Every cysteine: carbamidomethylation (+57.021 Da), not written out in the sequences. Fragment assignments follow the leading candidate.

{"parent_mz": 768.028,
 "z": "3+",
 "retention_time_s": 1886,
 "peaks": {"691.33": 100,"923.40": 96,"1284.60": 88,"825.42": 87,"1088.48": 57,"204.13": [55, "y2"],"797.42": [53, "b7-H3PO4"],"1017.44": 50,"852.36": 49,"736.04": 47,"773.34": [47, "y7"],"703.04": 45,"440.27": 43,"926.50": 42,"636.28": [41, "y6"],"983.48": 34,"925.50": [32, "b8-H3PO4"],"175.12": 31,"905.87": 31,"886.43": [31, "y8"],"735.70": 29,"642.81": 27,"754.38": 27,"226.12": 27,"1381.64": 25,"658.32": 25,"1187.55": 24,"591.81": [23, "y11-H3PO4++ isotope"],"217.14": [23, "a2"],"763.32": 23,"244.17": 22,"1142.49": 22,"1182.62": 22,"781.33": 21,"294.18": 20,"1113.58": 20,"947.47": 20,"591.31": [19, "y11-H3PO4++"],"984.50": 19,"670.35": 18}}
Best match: MIQRGT(+79.97)QKS(+79.97)IIIHTSEDGK
How sure: 0.90
Not ruled out: none close
PTMs: phosphorylation on T6 and phosphorylation on S9 | Monoisotopic mass: 2301.0589 Da | Matched intensity: 21% | Bond coverage: 4 of 18 | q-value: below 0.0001 | Protein: Cannabinoid receptor 1 (Cnr1, P47746) | Residues: 309-327

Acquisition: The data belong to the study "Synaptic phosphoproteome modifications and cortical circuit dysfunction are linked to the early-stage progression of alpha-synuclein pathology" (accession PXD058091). Sample from Mus musculus. Conditions of this sample: strain: C57; material: sensorimotor cortex homogenate; treatment: alpha-synuclein preformed fibrils; time: 3 months post-injection; extract: phosphopeptide enrichment (PolyMAC). The enzyme used for digestion was trypsin. Precursors were fragmented using HCD; instrument: Orbitrap Fusion Lumos.